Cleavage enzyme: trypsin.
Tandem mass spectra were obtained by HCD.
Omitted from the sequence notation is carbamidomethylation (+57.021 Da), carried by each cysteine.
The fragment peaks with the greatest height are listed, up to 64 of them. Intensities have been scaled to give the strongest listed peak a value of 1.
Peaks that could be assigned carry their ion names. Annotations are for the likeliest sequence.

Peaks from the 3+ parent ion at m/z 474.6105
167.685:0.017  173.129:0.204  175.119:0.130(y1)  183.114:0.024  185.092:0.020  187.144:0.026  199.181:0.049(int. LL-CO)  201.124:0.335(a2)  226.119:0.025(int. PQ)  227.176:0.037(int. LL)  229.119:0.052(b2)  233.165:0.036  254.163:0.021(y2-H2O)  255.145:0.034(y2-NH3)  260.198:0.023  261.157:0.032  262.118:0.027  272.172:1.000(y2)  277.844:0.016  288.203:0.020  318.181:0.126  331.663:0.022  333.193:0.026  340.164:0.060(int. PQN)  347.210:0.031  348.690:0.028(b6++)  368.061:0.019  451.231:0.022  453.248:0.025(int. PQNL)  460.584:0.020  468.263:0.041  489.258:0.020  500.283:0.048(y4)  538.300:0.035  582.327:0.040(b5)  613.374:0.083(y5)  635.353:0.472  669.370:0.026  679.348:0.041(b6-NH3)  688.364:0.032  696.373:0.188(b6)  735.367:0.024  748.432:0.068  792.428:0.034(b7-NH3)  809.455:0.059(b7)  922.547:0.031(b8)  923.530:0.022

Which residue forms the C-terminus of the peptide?
R, arginine.

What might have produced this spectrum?
DLKPQNLLIDPR
Confidence: confident, 99%

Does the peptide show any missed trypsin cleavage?
No.

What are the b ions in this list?
b2, b5, b6, b7 and b8.